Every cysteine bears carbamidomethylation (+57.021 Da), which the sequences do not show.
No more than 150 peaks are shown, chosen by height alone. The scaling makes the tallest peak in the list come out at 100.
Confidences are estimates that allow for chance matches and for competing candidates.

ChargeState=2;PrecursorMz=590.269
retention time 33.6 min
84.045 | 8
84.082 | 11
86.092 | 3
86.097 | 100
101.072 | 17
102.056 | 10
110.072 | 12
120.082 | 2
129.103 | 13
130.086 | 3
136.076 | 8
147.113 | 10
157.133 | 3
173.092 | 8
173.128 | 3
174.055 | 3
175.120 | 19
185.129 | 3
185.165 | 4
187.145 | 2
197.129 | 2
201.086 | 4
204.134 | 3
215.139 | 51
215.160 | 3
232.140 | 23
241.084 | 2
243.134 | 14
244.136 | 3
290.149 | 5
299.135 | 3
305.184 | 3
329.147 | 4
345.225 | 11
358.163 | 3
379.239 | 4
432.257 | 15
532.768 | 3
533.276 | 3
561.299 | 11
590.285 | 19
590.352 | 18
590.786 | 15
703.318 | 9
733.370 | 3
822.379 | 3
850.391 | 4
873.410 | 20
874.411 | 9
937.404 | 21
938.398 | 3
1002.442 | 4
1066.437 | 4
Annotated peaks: 175.120: y1 +R | 232.140: y2 +G | 345.225: y3 +I | 432.257: y4 +S | 561.299: y5 +E | 822.379: y7 +NM[Oxidation] | 937.404: y8 +D | 243.134: b2 +LE | 358.163: b3 +D | 873.410: y8-CH4SO | 215.139: a2 | 84.045: Imm-E-H2O | 86.097: Imm-L/I | 102.056: Imm-E | 244.136: b2 M+1 | 874.411: y8-CH4SO M+1
What it could be:
1. LEDNM[Oxidation]ESIGR	fair
2. IEDNM[Oxidation]ESIGR	speculative
I/L variants: identical fragment masses.
Precursor neutral mass: 1178.523 Da

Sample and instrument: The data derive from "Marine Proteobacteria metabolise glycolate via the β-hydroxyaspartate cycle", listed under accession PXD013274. Taxonomy: Paracoccus denitrificans PD1222. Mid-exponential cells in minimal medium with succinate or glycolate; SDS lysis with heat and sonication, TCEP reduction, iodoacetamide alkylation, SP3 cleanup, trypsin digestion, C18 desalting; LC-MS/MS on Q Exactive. The sample: strain: PD1222; material: cells; time: mid-exponential phase; extract: SDS lysate, tryptic peptides (SP3). Cleavage enzyme: trypsin. The data come from Q Exactive.